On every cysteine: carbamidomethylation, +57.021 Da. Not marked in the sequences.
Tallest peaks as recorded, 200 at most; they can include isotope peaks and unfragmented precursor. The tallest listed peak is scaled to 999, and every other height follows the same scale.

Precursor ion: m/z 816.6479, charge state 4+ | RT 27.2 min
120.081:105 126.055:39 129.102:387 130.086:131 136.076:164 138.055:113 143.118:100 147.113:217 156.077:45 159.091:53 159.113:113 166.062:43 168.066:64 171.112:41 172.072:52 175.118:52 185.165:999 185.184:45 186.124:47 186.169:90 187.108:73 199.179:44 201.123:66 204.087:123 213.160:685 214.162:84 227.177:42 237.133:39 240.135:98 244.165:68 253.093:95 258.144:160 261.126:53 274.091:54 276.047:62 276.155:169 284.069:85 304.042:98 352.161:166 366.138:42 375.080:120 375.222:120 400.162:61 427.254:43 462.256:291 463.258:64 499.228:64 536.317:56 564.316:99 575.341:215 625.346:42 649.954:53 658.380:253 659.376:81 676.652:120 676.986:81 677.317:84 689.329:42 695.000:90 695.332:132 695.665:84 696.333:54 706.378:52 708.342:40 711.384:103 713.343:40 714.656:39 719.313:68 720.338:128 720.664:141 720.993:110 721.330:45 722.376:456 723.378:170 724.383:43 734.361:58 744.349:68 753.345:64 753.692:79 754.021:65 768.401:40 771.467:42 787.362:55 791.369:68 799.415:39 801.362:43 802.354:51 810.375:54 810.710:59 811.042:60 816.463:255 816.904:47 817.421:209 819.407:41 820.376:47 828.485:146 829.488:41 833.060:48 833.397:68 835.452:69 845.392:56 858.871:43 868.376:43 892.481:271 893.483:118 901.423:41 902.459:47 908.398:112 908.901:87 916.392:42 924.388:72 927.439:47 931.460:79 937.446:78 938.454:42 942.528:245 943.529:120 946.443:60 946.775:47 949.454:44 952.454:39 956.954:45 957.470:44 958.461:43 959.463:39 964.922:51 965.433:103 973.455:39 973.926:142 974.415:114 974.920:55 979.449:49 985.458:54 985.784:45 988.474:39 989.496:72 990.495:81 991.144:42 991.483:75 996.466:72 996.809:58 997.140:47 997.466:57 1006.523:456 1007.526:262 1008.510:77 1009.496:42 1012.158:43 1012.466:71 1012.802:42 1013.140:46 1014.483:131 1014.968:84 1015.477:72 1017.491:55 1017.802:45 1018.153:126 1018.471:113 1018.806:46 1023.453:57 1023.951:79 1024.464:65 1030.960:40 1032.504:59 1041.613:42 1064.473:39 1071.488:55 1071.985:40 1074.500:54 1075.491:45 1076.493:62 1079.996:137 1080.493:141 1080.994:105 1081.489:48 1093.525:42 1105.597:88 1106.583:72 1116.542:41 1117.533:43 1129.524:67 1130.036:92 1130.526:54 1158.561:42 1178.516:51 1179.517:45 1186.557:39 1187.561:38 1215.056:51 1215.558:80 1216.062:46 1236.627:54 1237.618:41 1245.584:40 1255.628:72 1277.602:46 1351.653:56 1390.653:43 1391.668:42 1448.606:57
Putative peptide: VLVDHFGYTKDDKHEQDMVNGIM[+15.9949]LSVEK
Estimated confidence: 99%
Elemental formula: C142H223N37O47S2 | Backbone bonds with an ion: 20 of 27 | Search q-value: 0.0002 | Protein's organism: Homo sapiens | Order not shown by the fragments: V1-L2, V3-D4, K10-D12, K13-Q16
What each peak is: immonium F = 120.081 | y1-H2O = 129.102 | y1-NH3 = 130.086 | immonium Y = 136.076 | int. GI-CO = 143.118 | y1 = 147.113 | int. SV-CO = 159.113 | int. GI = 171.112 | int. NG = 172.072 | a2 = 185.165 | a2 iso1 = 186.169 | int. SV = 187.108 | int. LS = 201.123 | b2 = 213.160 | b2 iso1 = 214.162 | int. DH = 253.093 | y2-H2O = 258.144 | int. IM[+15.9949] = 261.126 | y2 = 276.155 | int. VDH = 352.161 | y3 = 375.222 | int. DHF = 400.162 | b4 = 427.254 | y4 = 462.256 | y4 iso1 = 463.258 | int. VDHF = 499.228 | a5 = 536.317 | b5 = 564.316 | y5 = 575.341 | y6-CH4SO = 658.380 | b17 3+ = 676.652 | b17 3+ iso1 = 676.986 | b17 3+ iso2 = 677.317 | b6 = 711.384 | b18 3+ = 720.338 | y6 = 722.376 | y6 iso1 = 723.378 | y6 iso2 = 724.383 | b19 3+ = 753.345 | b7 = 768.401 | b20 3+ = 791.369 | b21 3+ = 810.375 | b21 3+ iso1 = 810.710 | b21 3+ iso2 = 811.042 | b14-H2O 2+ = 819.407 | y8-CH4SO = 828.485 | y8-CH4SO iso1 = 829.488 | y7 = 835.452 | y8 = 892.481 | y8 iso1 = 893.483 | b8 = 931.460 | y16 2+ = 937.446 | y9-CH4SO = 942.528 | y9-CH4SO iso1 = 943.529 | y24 3+ = 946.443 | y24 3+ iso1 = 946.775 | b16 2+ = 956.954 | y9-NH3 = 989.496 | y9-NH3 iso1 = 990.495 | y9 = 1006.523 | y9 iso1 = 1007.526 | b17 2+ = 1014.483 | y26 3+ = 1017.802 | b9 = 1032.504 | b18-NH3 2+ = 1071.488 | b18-NH3 2+ iso1 = 1071.985 | b18 2+ = 1079.996 | b18 2+ iso1 = 1080.493 | b18 2+ iso2 = 1080.994 | b18 2+ iso3 = 1081.489 | y10 = 1105.597 | y19 2+ = 1116.542 | b19 2+ = 1129.524 | y20-NH3 2+ = 1158.561 | b20 2+ = 1186.557 | b21 2+ = 1215.056 | b21 2+ iso1 = 1215.558 | b21 2+ iso2 = 1216.062 | y11 = 1236.627 | y12 = 1351.653 | b12 = 1390.653

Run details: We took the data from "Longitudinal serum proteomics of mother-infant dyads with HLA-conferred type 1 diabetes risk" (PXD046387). The sample analysed here came from Homo sapiens. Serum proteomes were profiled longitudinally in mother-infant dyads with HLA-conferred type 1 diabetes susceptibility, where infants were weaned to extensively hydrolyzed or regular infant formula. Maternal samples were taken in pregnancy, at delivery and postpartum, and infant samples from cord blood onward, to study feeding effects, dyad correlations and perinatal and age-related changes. Experimental condition: material: serum; clinical group: HLA-conferred type 1 diabetes risk; time: time of delivery. Cleaved with trypsin. Recorded with HCD fragmentation (instrument: Q Exactive HF).